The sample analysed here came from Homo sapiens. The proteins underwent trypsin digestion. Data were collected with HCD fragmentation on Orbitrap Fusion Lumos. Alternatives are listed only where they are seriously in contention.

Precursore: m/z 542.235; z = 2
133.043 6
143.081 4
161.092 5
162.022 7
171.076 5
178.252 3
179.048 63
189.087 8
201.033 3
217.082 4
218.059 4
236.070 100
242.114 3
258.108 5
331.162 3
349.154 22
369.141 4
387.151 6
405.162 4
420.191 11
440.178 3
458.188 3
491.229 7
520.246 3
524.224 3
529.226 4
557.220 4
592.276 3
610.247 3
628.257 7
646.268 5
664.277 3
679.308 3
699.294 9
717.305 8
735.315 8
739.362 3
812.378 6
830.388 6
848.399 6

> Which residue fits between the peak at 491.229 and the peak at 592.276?
Taking the difference yields 101.047, in agreement with threonine (T), residue mass 101.048.

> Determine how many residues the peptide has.
A total of 11 residues.

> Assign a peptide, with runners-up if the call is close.
STSESTAALGC[+57.0215]
Confidence: 99%

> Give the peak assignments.
y1 +C[+57.0215] 179.048
y2 +G 236.070
y3 +L 349.154
y4 +A 420.191
y5 +A 491.229
y6 +T 592.276
y7 +S 679.308
b2 +ST 189.087
b4 +SE 405.162
b7 +STA 664.277
b8 +A 735.315
b9 +L 848.399
y2-H2O 218.059
b2-H2O 171.076
b3-H2O 258.108
b4-H2O 387.151
b7-H2O 646.268
b8-H2O 717.305
b9-H2O 830.388
a2 161.092
int AA 143.081
int SE 217.082
int STAA 331.162
immonium C(cam) 133.043

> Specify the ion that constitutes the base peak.
m/z 236.070: y2, the last 2 residues (GC), charge 1+.

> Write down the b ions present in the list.
b2, b4, b7, b8 and b9.

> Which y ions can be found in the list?
y1, y2, y3, y4, y5, y6 and y7.

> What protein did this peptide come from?
Immunoglobulin heavy constant gamma 2 (IGHG2, P01859), residues 17 to 27 (other genes whose proteins hold it: 1).